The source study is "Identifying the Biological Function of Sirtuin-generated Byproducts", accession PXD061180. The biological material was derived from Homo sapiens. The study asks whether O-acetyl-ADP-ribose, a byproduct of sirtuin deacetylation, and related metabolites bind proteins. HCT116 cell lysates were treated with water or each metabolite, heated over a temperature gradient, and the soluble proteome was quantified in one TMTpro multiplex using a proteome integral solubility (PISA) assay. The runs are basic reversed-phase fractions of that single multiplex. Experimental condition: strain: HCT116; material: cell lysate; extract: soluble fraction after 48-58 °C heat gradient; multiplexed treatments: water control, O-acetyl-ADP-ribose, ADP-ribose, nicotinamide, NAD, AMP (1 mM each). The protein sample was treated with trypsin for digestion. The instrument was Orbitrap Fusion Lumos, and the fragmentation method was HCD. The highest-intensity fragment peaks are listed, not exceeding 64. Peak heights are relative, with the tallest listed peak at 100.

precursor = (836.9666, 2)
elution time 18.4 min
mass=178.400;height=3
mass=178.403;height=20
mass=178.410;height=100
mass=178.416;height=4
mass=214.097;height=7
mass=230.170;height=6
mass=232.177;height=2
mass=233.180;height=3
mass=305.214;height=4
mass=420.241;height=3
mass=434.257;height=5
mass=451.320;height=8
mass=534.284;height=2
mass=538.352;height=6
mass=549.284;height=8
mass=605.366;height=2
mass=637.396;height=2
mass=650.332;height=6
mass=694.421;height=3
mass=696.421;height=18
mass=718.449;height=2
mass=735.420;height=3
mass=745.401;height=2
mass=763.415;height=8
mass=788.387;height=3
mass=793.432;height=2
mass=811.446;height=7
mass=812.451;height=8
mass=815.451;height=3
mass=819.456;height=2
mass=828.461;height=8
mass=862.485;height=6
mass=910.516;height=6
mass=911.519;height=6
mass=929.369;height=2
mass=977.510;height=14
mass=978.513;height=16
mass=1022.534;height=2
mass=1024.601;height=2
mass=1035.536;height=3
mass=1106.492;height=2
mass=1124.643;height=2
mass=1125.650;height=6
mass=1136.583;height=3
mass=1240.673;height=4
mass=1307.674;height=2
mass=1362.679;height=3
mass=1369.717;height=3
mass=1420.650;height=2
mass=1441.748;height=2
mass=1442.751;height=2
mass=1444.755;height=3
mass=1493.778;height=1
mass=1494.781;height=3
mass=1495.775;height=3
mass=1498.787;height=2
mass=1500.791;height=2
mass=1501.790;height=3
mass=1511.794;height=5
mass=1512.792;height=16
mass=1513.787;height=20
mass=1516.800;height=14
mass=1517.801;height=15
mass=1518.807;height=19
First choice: (tmtpro)-EDTIVDGTSK(tmtpro)
Match confidence: secure
Precursor mass error: +0.6 ppm; Explained intensity: 28%; Cleavages seen: 8 of 9; From protein: Pseudouridylate synthase PUS7L (PUS7L, Q9H0K6); Organism: Homo sapiens
Peak assignments:
m/z 451.320: y(1)
m/z 538.352: y(2)
m/z 696.421: y(4)
m/z 811.446: y(5)
m/z 910.516: y(6)
m/z 1124.643: y(8)
m/z 434.257: b(1)
m/z 549.284: b(2)
m/z 650.332: b(3)
m/z 763.415: b(4)
m/z 862.485: b(5)
m/z 977.510: b(6)
m/z 793.432: y(5)-H2O
m/z 745.401: b(4)-H2O
m/z 735.420: a(4)
m/z 305.214: whole tag
m/z 911.519: y(6) M+1
m/z 978.513: b(6) M+1